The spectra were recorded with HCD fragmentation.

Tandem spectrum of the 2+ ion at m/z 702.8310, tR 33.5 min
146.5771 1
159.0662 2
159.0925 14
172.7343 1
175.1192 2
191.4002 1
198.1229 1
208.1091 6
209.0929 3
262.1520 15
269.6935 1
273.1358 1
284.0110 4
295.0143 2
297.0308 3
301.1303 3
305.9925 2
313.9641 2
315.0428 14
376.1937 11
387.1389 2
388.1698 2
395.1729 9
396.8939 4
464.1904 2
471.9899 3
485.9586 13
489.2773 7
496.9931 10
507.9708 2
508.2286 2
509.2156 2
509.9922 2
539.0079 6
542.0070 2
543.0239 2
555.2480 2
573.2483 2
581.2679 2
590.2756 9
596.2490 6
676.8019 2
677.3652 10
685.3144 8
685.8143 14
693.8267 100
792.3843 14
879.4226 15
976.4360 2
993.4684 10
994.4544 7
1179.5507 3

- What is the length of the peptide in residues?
  12 amino acid residues.

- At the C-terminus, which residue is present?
  Arginine, i.e. R.

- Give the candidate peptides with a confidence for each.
  QPWNSDSTLNSR, probability 99%

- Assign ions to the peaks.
  y1 175.1192
y2 262.1520
y3 376.1937
y4 489.2773
y6 677.3652
y7 792.3843
y8 879.4226
y9 993.4684
y10 1179.5507
y10++ 590.2756
y9-NH3 976.4360
y10-H2O++ 581.2679
b2-H2O 208.1091
b2-NH3 209.0929
b3-NH3 395.1729
b4-H2O 508.2286
b4-NH3 509.2156
b5-NH3 596.2490
a2 198.1229
p-H2O++ 693.8267
int WN-CO 273.1358
int WN 301.1303
W immonium 159.0925

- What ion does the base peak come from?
  It is p-H2O++ at m/z 693.8267: the whole peptide after loss of water.

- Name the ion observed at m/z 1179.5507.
  m/z: 1179.5507 | Ion: y10 | Description: the last 10 residues (WNSDSTLNSR), charge 1+

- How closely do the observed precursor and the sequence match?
  The m/z calculates to 702.8288, so the error is +3.2 ppm.

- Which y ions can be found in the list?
  y1, y2, y3, y4, y6, y7, y8, y9 and y10.